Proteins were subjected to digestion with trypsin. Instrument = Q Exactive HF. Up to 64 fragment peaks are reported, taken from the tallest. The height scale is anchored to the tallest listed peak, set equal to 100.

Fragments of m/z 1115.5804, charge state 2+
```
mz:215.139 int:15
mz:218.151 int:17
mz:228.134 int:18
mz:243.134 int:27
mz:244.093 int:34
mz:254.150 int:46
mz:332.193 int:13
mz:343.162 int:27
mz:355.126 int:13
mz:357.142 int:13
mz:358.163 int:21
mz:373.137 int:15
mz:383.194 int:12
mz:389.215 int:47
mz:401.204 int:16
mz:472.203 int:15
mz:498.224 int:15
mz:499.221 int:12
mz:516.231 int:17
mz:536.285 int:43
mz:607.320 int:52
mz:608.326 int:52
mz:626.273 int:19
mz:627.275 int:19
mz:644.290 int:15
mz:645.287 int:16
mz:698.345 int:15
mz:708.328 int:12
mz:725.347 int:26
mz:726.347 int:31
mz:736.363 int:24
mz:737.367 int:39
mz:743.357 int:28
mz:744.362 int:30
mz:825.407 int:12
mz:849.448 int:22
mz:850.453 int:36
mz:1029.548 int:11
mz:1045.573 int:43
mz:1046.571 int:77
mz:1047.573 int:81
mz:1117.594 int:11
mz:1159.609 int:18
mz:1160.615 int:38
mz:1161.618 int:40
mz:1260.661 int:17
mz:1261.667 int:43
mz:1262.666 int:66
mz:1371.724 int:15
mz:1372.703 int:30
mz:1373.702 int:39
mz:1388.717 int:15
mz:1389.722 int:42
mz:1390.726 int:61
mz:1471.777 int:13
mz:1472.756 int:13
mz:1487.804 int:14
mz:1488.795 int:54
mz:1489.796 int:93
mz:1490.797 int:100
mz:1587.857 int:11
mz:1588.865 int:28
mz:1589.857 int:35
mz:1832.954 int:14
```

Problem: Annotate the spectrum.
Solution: 218.151 (y2 +AK), 332.193 (y3 +N), 389.215 (y4 +G), 536.285 (y5 +F), 607.320 (y6 +A), 736.363 (y7 +E), 849.448 (y8 +L), 1045.573 (y10 +PV), 1159.609 (y11 +N), 1260.661 (y12 +T), 1388.717 (y13 +Q), 401.204 (b4), 516.231 (b5 +D), 644.290 (b6 +Q), 743.357 (b7 +V), 254.150 (b3-18), 383.194 (b4-18), 498.224 (b5-18), 626.273 (b6-18), 725.347 (b7-18), 825.407 (b8-17), 343.162 (int DQV), 355.126 (int EDQ-18), 358.163 (int LED), 373.137 (int EDQ), 472.203 (int EDQV)

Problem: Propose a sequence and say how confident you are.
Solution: GTLEDQVVQTNPVLEAFGNAK 99%

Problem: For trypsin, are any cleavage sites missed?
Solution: Count: 0.

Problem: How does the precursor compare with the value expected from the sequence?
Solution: The calculated m/z comes out at 1115.5711, for an error of +8.3 ppm.

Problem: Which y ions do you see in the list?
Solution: y2, y3, y4, y5, y6, y7, y8, y10, y11, y12 and y13.